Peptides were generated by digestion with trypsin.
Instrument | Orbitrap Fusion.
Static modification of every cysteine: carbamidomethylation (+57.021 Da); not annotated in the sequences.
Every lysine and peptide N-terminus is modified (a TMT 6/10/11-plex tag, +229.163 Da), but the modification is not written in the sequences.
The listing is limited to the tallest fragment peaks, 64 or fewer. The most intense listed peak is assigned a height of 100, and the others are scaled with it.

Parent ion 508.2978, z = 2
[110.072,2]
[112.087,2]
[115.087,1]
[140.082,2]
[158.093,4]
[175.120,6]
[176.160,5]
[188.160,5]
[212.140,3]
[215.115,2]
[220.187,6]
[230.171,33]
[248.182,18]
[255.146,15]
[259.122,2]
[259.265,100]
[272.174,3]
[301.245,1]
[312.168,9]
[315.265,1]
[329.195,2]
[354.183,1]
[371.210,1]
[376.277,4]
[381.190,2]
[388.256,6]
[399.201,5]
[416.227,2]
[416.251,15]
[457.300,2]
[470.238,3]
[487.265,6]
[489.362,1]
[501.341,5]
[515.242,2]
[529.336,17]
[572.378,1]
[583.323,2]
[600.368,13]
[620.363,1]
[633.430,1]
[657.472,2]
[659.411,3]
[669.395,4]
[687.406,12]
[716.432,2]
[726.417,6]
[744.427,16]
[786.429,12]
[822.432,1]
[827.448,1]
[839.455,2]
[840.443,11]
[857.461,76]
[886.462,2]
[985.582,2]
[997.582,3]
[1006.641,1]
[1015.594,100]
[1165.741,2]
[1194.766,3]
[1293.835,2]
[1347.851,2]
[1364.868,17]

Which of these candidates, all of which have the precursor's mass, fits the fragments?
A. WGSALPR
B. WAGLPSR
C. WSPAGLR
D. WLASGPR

D, namely WLASGPR. Matched b and y fragment ions: 4 for A, 2 for B, 2 for C and 10 for D.

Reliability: 0.99
Annotated peaks: 112.087 = Imm-R-NH3, 158.093 = y1-NH3, 175.120 = y1, 230.171 = whole tag, 255.146 = y2-NH3, 272.174 = y2, 312.168 = y3-NH3, 329.195 = y3, 388.256 = a1, 399.201 = y4-NH3, 416.227 = y4, 416.251 = b1, 470.238 = y5-NH3, 487.265 = y5, 501.341 = a2, 529.336 = b2, 572.378 = a3, 583.323 = y6-NH3, 600.368 = b3, 659.411 = a4, 669.395 = b4-H2O, 687.406 = b4, 716.432 = a5, 726.417 = b5-H2O, 744.427 = b5, 1015.594 = p